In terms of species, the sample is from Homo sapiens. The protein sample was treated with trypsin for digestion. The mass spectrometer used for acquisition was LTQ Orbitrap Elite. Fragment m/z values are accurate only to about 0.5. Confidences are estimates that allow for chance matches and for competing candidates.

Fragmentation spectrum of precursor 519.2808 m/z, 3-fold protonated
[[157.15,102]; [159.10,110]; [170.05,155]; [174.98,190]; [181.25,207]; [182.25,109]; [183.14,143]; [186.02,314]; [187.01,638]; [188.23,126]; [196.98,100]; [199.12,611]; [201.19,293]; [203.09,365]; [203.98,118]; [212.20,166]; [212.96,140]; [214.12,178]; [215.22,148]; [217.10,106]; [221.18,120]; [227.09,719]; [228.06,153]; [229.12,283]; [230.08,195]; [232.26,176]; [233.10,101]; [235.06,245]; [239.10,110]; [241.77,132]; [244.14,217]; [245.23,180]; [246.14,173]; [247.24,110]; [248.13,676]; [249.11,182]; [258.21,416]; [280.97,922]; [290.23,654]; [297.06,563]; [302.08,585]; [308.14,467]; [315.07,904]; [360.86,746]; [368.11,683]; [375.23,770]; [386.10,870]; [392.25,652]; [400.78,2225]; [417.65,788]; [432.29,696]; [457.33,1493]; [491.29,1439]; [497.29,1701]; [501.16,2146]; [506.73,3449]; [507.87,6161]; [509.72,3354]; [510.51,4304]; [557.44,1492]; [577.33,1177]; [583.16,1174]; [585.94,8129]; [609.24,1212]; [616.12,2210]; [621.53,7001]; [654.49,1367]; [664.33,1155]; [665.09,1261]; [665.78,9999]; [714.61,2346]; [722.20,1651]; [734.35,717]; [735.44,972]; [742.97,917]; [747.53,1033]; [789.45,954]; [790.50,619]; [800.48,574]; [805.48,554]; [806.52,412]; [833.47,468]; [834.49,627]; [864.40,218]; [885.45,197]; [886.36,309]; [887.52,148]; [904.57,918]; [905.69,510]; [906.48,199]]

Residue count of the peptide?
16 amino acid residues.

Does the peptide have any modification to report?
Yes. Modification(s): a heavy SILAC label on R16.

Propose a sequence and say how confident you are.
AGGEAGVTLGQPHLSR(+6) (confidence 0.99)

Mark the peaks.
| m/z | ion |
|---|---|
| 181.25 | y1 +R(+6) |
| 800.48 | y7 |
| 400.78 | y7^2+ |
| 457.33 | y8^2+ +L |
| 507.87 | y9^2+ +T |
| 557.44 | y10^2+ +V |
| 585.94 | y11^2+ +G |
| 621.53 | y12^2+ +A |
| 714.61 | y14^2+ +GE |
| 742.97 | y15^2+ +G |
| 186.02 | b3 +AGG |
| 315.07 | b4 +E |
| 386.10 | b5 +A |
| 297.06 | b4-18 |
| 368.11 | b5-18 |